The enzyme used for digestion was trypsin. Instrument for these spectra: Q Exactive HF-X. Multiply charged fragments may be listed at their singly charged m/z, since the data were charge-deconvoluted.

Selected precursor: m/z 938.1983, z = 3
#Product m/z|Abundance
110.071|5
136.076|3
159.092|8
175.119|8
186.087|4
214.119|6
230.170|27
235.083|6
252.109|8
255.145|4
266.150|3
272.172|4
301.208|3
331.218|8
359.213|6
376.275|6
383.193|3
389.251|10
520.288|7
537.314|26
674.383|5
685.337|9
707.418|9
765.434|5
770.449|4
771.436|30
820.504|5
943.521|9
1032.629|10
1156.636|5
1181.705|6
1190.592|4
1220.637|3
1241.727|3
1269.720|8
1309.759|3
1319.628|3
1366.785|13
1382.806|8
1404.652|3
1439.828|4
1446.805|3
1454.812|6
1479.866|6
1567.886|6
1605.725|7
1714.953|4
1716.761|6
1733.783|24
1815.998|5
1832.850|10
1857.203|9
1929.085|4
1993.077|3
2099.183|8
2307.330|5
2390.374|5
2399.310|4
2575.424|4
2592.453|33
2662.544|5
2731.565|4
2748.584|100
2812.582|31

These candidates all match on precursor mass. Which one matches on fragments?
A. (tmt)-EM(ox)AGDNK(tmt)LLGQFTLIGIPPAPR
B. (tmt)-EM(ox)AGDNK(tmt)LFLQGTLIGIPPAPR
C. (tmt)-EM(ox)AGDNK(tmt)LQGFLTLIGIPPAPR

(tmt)-EM(ox)AGDNK(tmt)LLGQFTLIGIPPAPR, candidate A.

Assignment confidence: very high, 99%
Fragment annotation: y1 (175.119); tag ion (230.170); y2-NH3 (255.145); int(PPA) (266.150); y2 (272.172); a1 (331.218); b1 (359.213); y5-NH3 (520.288); y5 (537.314); b5-CH4SO (685.337); y7 (707.418); y8 (820.504); y17 2+ (1032.629); b7-CH4SO (1156.636); y11 (1181.705); b7 (1220.637); b8-CH4SO (1269.720); y12 (1309.759); y13 (1366.785); b9-CH4SO (1382.806); b10-CH4SO (1439.828); b9 (1446.805); y14 (1479.866); b11-CH4SO (1567.886); b12-CH4SO (1714.953); b13-CH4SO (1815.998); b14-CH4SO (1929.085); b14 (1993.077); b16-CH4SO (2099.183); y20 (2307.330); y21-CH4SO (2390.374); prec (2812.582)